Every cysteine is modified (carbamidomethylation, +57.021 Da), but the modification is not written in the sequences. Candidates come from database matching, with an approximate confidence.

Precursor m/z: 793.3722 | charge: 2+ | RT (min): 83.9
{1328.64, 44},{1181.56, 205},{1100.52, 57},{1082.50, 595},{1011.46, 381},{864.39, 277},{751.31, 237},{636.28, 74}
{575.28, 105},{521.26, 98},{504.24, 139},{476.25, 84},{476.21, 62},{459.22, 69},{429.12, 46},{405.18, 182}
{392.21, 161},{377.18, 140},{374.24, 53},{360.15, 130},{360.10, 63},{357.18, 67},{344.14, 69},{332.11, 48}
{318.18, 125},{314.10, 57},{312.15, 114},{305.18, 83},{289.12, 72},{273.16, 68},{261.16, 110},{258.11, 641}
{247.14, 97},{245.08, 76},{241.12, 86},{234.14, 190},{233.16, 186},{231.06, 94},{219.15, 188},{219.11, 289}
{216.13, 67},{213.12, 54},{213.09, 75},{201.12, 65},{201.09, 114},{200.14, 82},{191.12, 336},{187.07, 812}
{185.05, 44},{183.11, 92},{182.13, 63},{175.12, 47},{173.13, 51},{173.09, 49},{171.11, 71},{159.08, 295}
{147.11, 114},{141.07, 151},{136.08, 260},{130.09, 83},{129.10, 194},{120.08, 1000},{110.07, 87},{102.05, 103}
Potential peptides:
#1 GEAFVAFIDDESASK [99%]
PTMs: none
Theoretical neutral mass: 1584.7308 Da
Matched intensity: 81%
From protein: BMA-HRPF-1 (Bma-hrpf-1, A0A0K0IW20)
Neutral mass: 1584.730 Da
Residues whose order the peaks leave open: G1-E2
Fragment annotation:
{1328.64, 44} (y12),{1181.56, 205} (y11),{1100.52, 57} (none),{1082.50, 595} (y10),{1011.46, 381} (y9),{864.39, 277} (y8),{751.31, 237} (y7),{636.28, 74} (y6)
{575.28, 105} (b6),{521.26, 98} (y5),{504.24, 139} (b5),{476.25, 84} (a5),{476.21, 62} (none),{459.22, 69} (none),{429.12, 46} (none),{405.18, 182} (b4)
{392.21, 161} (y4),{377.18, 140} (a4),{374.24, 53} (none),{360.15, 130} (none),{360.10, 63} (internal DDE),{357.18, 67} (none),{344.14, 69} (internal IDD),{332.11, 48} (internal DES)
{318.18, 125} (internal AFV),{314.10, 57} (internal DES-18),{312.15, 114} (none),{305.18, 83} (y3),{289.12, 72} (none),{273.16, 68} (none),{261.16, 110} (internal FI),{258.11, 641} (b3)
{247.14, 97} (internal FV),{245.08, 76} (internal DE),{241.12, 86} (none),{234.14, 190} (y2),{233.16, 186} (internal FI-28),{231.06, 94} (internal DD),{219.15, 188} (internal FV-28),{219.11, 289} (internal AF)
{216.13, 67} (y2-18),{213.12, 54} (none),{213.09, 75} (none),{201.12, 65} (none),{201.09, 114} (internal EA),{200.14, 82} (none),{191.12, 336} (internal AF-28),{187.07, 812} (b2)
{185.05, 44} (none),{183.11, 92} (none),{182.13, 63} (none),{175.12, 47} (none),{173.13, 51} (none),{173.09, 49} (internal EA-28),{171.11, 71} (internal VA),{159.08, 295} (a2)
{147.11, 114} (y1),{141.07, 151} (none),{136.08, 260} (none),{130.09, 83} (y1-17),{129.10, 194} (y1-18),{120.08, 1000} (imm(F)),{110.07, 87} (none),{102.05, 103} (imm(E))

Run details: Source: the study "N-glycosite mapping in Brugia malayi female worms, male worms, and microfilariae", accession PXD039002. Species: Brugia malayi. Protease: trypsin. Note that the data were acquired on Q Exactive with HCD fragmentation.